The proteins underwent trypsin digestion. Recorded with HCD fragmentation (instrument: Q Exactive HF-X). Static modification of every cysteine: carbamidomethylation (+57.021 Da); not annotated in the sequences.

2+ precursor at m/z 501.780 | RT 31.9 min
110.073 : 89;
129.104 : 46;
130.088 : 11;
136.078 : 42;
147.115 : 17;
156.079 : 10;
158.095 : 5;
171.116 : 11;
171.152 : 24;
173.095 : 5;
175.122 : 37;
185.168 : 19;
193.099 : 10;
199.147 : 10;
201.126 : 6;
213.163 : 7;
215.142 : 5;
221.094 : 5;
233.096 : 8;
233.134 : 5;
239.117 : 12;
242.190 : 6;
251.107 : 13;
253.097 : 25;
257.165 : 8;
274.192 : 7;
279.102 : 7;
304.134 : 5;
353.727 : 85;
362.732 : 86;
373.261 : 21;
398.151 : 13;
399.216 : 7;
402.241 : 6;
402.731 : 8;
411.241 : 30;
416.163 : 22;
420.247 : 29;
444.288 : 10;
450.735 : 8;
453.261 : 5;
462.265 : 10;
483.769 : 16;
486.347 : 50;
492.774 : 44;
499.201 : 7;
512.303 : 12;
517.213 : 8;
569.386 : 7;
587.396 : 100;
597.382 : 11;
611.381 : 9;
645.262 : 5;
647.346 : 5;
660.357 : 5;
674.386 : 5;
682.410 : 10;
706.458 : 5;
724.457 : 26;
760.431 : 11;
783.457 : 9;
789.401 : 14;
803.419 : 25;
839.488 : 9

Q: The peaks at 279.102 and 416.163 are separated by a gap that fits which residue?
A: The two peaks differ by 137.061; this matches histidine (H), residue mass 137.059.

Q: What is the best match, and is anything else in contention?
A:
1) YDHTIVVR | 0.99

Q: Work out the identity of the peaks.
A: 175.122 -> y1; 274.192 -> y2; 373.261 -> y3; 486.347 -> y4; 587.396 -> y5; 724.457 -> y6; 362.732 -> y6++; 839.488 -> y7; 420.247 -> y7++; 279.102 -> b2; 416.163 -> b3; 517.213 -> b4; 158.095 -> y1-NH3; 257.165 -> y2-NH3; 569.386 -> y5-H2O; 353.727 -> y6-H2O++; 411.241 -> y7-H2O++; 398.151 -> b3-H2O; 499.201 -> b4-H2O; 251.107 -> a2; 492.774 -> parent-H2O++; 171.152 -> internal-VV-CO; 185.168 -> internal-IV-CO; 199.147 -> internal-VV; 213.163 -> internal-IV; 215.142 -> internal-TI; 239.117 -> internal-HT; 253.097 -> internal-DH; 110.073 -> imm H; 136.078 -> imm Y

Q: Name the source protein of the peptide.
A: GMP synthase [glutamine-hydrolyzing] (guaA, A0A1D2LS55, Brochothrix thermosphacta), residues 452 to 459.

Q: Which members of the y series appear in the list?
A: y1, y2, y3, y4, y5, y6 and y7.

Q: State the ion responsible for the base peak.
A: That's y5 at m/z 587.396, in other words the last 5 residues (TIVVR), charge 1+.